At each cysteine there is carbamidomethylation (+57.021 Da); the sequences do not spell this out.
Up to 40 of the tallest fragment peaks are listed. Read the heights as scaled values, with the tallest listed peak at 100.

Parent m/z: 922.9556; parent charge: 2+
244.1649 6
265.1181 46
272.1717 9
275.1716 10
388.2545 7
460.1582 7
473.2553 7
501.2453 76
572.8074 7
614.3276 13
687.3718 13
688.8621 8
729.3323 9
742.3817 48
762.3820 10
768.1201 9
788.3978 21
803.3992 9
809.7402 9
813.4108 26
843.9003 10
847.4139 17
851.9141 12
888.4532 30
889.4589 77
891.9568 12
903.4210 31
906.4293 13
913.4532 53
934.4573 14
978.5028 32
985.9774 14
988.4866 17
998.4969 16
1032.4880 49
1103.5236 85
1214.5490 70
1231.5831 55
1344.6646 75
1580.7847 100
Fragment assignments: 275.1716 -> y3+ +GAK, 388.2545 -> y4+ +I, 687.3718 -> y7+ +GNQ, 847.4139 -> y8+ +C, 1032.4880 -> y10+ +GQ, 1103.5236 -> y11+ +A, 1231.5831 -> y12+ +Q, 1344.6646 -> y13+ +L, 1580.7847 -> y15+ +VH, 265.1181 -> b2+ +E(na)I, 501.2453 -> b4+ +VH, 614.3276 -> b5+ +L, 742.3817 -> b6+ +Q, 813.4108 -> b7+ +A, 998.4969 -> b9+ +GQ, 729.3323 -> b13++, 1214.5490 -> y12-NH3+, 460.1582 -> QCGN internal
Peptide matches:
1. EIVHLQAGQCGNQIGAK with a sodium ion in place of a proton (+21.982 Da); the site is not settled (tentative)
2. EIVHIQAGQCGNQIGAK + a sodium ion in place of a proton (+21.982 Da) (site open) (tentative)
The I/L forms fit the peaks equally well.
Measured neutral mass: 1843.897 Da

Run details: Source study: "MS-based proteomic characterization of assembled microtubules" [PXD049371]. This one is from Bos taurus. Sample details: material: purified brain tubulin; treatment: none (purified tubulin). Digestion enzyme: trypsin. Which instrument? Q Exactive HF.